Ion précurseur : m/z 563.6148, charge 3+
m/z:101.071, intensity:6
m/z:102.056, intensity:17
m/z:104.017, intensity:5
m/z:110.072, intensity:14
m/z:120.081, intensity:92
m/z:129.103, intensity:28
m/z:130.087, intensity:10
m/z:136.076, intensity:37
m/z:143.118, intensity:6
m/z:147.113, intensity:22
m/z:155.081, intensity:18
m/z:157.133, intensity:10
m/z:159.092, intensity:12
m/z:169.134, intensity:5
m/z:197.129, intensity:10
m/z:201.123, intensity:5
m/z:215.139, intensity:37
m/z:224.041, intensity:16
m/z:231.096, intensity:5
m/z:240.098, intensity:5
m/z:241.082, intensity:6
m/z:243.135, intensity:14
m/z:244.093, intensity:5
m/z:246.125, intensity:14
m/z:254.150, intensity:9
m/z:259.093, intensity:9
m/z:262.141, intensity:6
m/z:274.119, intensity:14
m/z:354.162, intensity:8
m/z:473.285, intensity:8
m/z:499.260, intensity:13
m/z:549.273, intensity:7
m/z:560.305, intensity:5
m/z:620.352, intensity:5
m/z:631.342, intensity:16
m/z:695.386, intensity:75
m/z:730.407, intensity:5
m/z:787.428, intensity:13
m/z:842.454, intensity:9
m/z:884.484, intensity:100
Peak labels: 101.071 [Q immonium] | 102.056 [a(1)] | 110.072 [H immonium] | 120.081 [F immonium] | 129.103 [y(1)-H2O] | 130.087 [y(1)-NH3] | 147.113 [y(1)] | 231.096 [a(2)] | 241.082 [b(2)-H2O] | 259.093 [b(2)] | 354.162 [b(3)-H2O] | 499.260 [y(4)] | 695.386 [y(6)] | 842.454 [y(7)]
Proposed peptide: EELEQFAFPVSHQK (strong)
Chemical formula: C77H113N19O24; Calculated mass: 1687.8206 Da; Intensity explained: 45%; Precursor neutral mass: 1687.823 Da

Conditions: The sample derives from Bacillus subtilis subsp. subtilis str. 168. The study maps protein–protein interactions in Bacillus subtilis by combining in-cell crosslinking MS, co-fractionation MS and AlphaFold-Multimer structure prediction. In this co-fractionation dataset, lysates of cells crosslinked in vivo with DSSO and of untreated cells (three replicates each) were separated by size exclusion chromatography and fractions analysed by label-free LC-MS/MS to compare co-elution profiles. Conditions of this sample: strain: 168. The sample was digested using trypsin. For these measurements the instrument was Q Exactive.